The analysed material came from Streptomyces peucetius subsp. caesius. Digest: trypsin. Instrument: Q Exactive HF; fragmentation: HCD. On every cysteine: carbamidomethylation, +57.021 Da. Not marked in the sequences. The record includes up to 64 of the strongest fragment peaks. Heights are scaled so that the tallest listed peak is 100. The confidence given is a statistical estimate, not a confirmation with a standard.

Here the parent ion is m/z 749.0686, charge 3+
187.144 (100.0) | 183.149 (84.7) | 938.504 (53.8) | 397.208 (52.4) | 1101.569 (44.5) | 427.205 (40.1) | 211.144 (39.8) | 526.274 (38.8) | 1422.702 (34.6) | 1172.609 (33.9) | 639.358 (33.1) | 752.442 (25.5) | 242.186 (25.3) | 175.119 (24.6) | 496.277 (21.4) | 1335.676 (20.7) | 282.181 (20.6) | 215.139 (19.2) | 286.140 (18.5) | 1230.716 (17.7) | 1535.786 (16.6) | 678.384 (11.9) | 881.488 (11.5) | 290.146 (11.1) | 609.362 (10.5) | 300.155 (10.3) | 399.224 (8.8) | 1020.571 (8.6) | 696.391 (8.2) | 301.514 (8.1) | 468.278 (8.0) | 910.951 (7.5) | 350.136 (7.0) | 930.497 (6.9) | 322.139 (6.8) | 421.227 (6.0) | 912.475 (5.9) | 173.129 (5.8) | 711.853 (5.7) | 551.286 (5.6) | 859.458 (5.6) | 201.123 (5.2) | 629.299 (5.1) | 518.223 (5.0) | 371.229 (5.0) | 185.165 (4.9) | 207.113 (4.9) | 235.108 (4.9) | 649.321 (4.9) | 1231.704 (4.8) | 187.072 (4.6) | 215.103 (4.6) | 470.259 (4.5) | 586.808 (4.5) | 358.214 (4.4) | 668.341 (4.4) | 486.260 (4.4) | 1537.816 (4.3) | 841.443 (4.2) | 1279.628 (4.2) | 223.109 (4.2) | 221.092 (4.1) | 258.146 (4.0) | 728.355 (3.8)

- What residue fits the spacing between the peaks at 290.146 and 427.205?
  The spacing comes out at 137.059. That corresponds to histidine (H), residue mass 137.059.

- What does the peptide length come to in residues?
  Length: 20 residues.

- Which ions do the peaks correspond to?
  187.14 (a2), 183.15 (LP-CO internal), 938.50 (y8), 397.21 (PIAD internal), 1101.57 (y9), 427.21 (y3), 211.14 (LP internal), 526.27 (y4), 1422.70 (y12), 1172.61 (y10), 639.36 (y5), 752.44 (y6), 175.12 (y1), 496.28 (PIADV internal), 1335.68 (y11), 282.18 (PIA internal), 215.14 (b2), 286.14 (ADV internal), 1535.79 (y13), 881.49 (y7), 290.15 (y2), 609.36 (PIADVL internal), 300.16 (IAD internal), 399.22 (IADV internal), 350.14 (YGE internal), 322.14 (SYA internal), 173.13 (LS-CO internal), 711.85 (y12 2+), 551.29 (y9 2+), 201.12 (LS internal), 207.11 (YA-CO internal), 235.11 (YA internal), 187.07 (AD internal), 215.10 (DV internal), 586.81 (y10 2+), 668.34 (y11 2+), 221.09 (YG internal)

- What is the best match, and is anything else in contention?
  TLPIADVLSYAYGELLVHDR
Reliability: 0.99

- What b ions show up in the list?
  b2.

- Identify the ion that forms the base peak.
  mz=187.144; ion=a2; description=the first 2 residues (TL), charge 1+, minus CO

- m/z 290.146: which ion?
  m/z: 290.146 | Ion: y2 | Description: the last 2 residues (DR), charge 1+